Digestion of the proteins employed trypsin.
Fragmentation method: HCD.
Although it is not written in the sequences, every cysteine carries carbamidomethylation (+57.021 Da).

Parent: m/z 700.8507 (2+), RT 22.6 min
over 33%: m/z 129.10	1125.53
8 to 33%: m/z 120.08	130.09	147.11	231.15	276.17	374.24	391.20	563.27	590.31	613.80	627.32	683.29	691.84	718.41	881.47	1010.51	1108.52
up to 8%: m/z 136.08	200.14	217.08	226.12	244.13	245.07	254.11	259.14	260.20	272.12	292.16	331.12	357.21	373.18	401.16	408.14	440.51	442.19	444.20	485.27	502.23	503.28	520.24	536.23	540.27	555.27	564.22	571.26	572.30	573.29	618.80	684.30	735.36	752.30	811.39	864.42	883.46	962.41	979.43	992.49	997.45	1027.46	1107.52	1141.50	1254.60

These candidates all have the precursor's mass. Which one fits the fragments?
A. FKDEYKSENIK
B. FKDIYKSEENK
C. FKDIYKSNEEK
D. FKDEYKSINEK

A

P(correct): 0.99
Fragment annotation:
147.11	y1
260.20	y2
374.24	y3
503.28	y4
590.31	y5
718.41	y6
881.47	y7
1010.51	y8
1125.53	y9
563.27	y9(2+)
627.32	y10(2+)
276.17	b2
391.20	b3
520.24	b4
811.39	b6
1027.46	b8
1141.50	b9
571.26	b9(2+)
1254.60	b10
129.10	y1-H2O
130.09	y1-NH3
357.21	y3-NH3
485.27	y4-H2O
572.30	y5-H2O
992.49	y8-H2O
1107.52	y9-H2O
1108.52	y9-NH3
259.14	b2-NH3
373.18	b3-H2O
502.23	b4-H2O
618.80	b10-H2O(2+)
691.84	precursor-H2O(2+)
217.08	internal-SE
244.13	internal-KD
245.07	internal-DE
292.16	internal-YK
331.12	internal-SEN
408.14	internal-DEY
444.20	internal-SENI
536.23	internal-KDEY
120.08	imm. F
136.08	imm. Y